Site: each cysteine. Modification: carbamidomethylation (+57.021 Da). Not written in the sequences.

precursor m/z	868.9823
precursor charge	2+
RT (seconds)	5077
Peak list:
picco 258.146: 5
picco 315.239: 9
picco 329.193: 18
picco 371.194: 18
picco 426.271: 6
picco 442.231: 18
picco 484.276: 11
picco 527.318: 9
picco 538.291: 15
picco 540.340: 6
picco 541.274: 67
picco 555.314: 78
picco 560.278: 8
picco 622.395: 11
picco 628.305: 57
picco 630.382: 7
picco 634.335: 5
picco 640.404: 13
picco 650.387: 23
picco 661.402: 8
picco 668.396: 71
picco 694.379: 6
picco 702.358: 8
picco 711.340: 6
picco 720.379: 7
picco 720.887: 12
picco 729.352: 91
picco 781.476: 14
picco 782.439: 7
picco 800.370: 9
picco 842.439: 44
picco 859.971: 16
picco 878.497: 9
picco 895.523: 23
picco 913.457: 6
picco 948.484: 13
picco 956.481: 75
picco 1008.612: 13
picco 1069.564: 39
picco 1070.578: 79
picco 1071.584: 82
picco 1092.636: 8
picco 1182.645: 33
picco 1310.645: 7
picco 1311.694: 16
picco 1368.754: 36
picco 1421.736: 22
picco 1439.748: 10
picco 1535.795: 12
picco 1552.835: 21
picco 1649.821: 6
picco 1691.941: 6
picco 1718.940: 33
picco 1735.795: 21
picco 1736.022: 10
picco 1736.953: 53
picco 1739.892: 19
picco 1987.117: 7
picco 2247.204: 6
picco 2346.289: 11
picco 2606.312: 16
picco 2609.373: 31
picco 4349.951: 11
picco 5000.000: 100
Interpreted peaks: y3 (329.19), internal IQE (371.19), b4 (426.27), internal AIQE (442.23), internal IQEI (484.28), a5 (527.32), b5-NH3 (538.29), y5 (541.27), b5 (555.31), y6 (628.31), a6 (640.40), b6-H2O (650.39), b6 (668.40), y7-H2O (711.34), y13++ (720.38), y7 (729.35), b7 (781.48), y8 (842.44), p-H2O++ (859.97), b8-NH3 (878.50), b8 (895.52), y9 (956.48), b9 (1008.61), y10 (1069.56), b10-NH3 (1092.64), y11 (1182.65), y12 (1311.69), y13-H2O (1421.74), y13 (1439.75), y14-NH3 (1535.80), y14 (1552.84), p (1736.95)
Candidate sequences:
1. LAIQEILNLTSPDGPR (0.99)
Modifications: none
Explained intensity: 60%
Bond coverage: 11 of 15
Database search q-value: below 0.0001
Order not shown by the fragments: L1-A2, P12-D13, G14-R16

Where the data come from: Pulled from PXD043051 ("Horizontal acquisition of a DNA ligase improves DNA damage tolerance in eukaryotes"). The material is from Adineta vaga. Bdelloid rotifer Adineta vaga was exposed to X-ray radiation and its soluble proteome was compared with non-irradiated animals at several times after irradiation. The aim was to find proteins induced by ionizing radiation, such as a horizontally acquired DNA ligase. Recorded for this sample: material: whole animal soluble protein extract. Digestion protease: trypsin. Source instrument: timsTOF Pro.